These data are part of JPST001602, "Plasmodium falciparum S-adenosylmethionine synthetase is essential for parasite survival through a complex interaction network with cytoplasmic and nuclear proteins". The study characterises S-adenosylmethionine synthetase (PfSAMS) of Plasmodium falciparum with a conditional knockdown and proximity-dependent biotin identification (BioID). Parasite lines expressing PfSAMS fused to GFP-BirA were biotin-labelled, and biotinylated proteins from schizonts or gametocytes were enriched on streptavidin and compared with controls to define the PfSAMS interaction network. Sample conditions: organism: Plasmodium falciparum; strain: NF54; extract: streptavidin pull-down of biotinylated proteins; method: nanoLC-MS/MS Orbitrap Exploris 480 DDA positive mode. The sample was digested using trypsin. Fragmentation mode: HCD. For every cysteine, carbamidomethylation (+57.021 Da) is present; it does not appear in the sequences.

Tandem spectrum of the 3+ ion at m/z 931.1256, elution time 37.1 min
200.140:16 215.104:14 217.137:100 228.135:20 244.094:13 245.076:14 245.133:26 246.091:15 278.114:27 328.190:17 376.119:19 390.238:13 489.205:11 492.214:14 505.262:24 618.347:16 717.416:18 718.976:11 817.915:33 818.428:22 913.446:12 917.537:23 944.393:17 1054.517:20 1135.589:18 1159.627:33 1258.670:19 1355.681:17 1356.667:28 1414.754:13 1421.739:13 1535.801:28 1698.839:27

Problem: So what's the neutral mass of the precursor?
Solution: By the relation M = (m/z − 1.00728) × 3, M is 2790.355 Da.

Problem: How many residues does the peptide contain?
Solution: Length: 23 residues.

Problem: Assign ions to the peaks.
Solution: y3 = 390.238, y4 = 505.262, y5 = 618.347, y6 = 717.416, y8 = 917.537, y10 = 1159.627, y12 = 1421.739, y13 = 1535.801, y14 = 1698.839, b2 = 245.133, b4 = 489.205, a2 = 217.137, int IN-CO = 200.140, int DV = 215.104, int IN = 228.135, int ED = 245.076, int NY = 278.114, int VID = 328.190, int MED = 376.119, int NYDV = 492.214

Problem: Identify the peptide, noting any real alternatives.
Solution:
1. IMEDINYDVYNYVNQSIVIDKDK	very high, 99%

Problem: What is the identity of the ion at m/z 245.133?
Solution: The ion b2 gives the peak at m/z 245.133; it corresponds to the first 2 residues (IM), charge 1+.

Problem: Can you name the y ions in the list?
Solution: y3, y4, y5, y6, y8, y10, y12, y13 and y14.

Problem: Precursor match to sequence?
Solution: The error is +4.6 ppm relative to the theoretical m/z of 931.1213.

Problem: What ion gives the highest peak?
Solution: Peak m/z 217.137 -> a2: the first 2 residues (IM), charge 1+, minus CO.